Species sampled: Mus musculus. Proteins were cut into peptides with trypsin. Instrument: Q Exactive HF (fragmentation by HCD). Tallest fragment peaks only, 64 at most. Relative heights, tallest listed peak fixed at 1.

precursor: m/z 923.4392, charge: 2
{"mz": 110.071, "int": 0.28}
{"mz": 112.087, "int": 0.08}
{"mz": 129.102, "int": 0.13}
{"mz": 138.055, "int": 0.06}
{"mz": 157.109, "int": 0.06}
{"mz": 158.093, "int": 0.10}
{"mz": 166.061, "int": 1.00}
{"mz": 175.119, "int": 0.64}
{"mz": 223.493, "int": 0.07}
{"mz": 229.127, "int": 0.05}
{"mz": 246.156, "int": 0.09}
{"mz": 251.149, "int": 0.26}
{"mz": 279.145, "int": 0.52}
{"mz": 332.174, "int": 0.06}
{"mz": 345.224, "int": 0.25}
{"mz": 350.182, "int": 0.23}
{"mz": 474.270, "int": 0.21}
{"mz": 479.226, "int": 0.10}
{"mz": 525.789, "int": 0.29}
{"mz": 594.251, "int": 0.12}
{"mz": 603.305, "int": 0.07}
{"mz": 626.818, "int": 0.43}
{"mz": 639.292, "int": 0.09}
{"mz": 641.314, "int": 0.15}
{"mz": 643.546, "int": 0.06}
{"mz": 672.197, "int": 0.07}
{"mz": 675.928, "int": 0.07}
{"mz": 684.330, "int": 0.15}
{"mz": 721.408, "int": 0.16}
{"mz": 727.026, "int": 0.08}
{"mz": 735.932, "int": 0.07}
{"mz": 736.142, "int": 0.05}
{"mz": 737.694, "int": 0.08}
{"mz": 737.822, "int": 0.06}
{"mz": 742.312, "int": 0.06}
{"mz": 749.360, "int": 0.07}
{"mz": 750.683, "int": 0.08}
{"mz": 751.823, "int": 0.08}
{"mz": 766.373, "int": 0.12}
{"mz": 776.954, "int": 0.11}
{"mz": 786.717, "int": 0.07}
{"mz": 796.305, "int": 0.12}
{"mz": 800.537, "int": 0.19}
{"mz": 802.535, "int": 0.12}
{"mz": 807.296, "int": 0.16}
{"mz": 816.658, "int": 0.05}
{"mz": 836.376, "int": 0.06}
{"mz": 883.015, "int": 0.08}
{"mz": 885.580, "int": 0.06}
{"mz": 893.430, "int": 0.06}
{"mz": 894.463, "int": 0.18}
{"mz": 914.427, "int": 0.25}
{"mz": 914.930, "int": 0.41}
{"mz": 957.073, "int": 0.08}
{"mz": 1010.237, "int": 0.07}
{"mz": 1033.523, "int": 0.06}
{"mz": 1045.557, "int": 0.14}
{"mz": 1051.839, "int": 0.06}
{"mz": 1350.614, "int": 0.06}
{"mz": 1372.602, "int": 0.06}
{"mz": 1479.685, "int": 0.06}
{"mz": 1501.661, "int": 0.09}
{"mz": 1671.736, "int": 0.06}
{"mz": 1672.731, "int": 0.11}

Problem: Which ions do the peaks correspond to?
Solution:
175.119  y_1 +R
246.156  y_2 +A
345.224  y_3 +V
474.270  y_4 +E
603.305  y_5 +E
766.373  y_6 +Y
894.463  y_7 +K
525.789  y_8^2+ +R
626.818  y_10^2+ +SD
684.330  y_11^2+ +D
166.061  b_1 +[Formyl]-H
279.145  b_2 +I
350.182  b_3 +A
479.226  b_4 +E
594.251  b_5 +D
796.305  b_7 +SD
1372.602  b_11
1501.661  b_12 +E
836.376  b_14^2+ +VA
157.109  y_1-H2O
158.093  y_1-NH3
229.127  y_2-NH3
1350.614  y_11-NH3
1479.685  y_12-NH3
332.174  b_3-H2O
251.149  a_2
914.427  p-H2O^2+
914.930  p-NH3^2+
110.071  Imm-H
112.087  Imm-R-NH3

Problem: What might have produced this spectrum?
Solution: [Formyl]-HIAEDSDRKYEEVAR (probable)

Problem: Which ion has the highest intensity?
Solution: Identity of m/z 166.061: b_1 - the first residue (H), charge 1+.

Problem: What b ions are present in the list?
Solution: b1, b2, b3, b4, b5, b7, b11, b12 and b14.

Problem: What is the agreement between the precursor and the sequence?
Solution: The mass error is -0.8 ppm, as the calculated m/z is 923.4399.

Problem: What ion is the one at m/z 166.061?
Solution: m/z 166.061 = b_1; the first residue (H), charge 1+.